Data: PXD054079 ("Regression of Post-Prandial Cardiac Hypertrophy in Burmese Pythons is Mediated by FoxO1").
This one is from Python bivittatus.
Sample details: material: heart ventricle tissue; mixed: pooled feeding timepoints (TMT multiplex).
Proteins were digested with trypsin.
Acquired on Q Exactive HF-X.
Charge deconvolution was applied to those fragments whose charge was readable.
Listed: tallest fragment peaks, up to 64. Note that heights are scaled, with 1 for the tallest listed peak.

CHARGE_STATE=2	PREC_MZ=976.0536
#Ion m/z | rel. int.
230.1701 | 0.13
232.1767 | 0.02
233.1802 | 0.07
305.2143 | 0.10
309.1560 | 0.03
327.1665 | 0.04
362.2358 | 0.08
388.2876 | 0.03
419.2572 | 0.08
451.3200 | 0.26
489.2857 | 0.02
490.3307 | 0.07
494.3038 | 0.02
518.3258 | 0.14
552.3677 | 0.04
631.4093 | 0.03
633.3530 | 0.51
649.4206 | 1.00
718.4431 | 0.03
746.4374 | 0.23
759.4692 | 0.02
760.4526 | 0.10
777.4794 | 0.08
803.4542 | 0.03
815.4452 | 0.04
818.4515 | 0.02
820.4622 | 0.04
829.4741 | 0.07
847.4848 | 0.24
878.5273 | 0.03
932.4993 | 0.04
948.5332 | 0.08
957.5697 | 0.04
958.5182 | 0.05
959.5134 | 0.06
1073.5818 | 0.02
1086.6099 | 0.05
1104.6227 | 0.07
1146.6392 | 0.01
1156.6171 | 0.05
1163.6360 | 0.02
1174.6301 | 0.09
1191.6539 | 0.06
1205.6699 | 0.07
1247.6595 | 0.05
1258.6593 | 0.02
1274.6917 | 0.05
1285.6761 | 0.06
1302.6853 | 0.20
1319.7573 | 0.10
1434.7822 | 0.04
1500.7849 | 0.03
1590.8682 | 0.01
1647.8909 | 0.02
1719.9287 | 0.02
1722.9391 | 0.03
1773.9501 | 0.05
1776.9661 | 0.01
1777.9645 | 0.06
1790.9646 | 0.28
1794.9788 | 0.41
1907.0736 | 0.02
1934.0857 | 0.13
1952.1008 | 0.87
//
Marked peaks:
* 305.2143 = cleaved tag
* 309.1560 = internal PTQ-H2O
* 327.1665 = internal PTQ
* 362.2358 = b_1
* 419.2572 = b_2
* 451.3200 = y_1
* 490.3307 = a_3
* 518.3258 = b_3
* 552.3677 = y_2
* 631.4093 = y_3-H2O
* 633.3530 = b_4
* 649.4206 = y_3
* 718.4431 = a_5
* 746.4374 = b_5
* 759.4692 = y_4-H2O
* 760.4526 = y_4-NH3
* 777.4794 = y_4
* 829.4741 = b_6-H2O
* 847.4848 = b_6
* 878.5273 = y_5
* 957.5697 = y_6-H2O
* 958.5182 = b_7-H2O
* 1073.5818 = b_8
* 1086.6099 = y_7-H2O
* 1104.6227 = y_7
* 1146.6392 = a_9
* 1156.6171 = b_9-H2O
* 1174.6301 = b_9
* 1205.6699 = y_8
* 1274.6917 = a_10
* 1302.6853 = b_10
* 1500.7849 = b_12
ID: [+304.2071]-GGVDLTEPTQPTK[+304.2071] - firm
PTMs: a TMTpro tag on the N-terminus and a TMTpro tag on K13
Calculated mass: 1950.0919 Da
Share of listed intensity explained: 58%
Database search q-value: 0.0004
From protein: small monomeric GTPase (RAB5A, A0A9F2MYU4)
Position in protein: 198-210
Order not shown by the fragments: E7-P8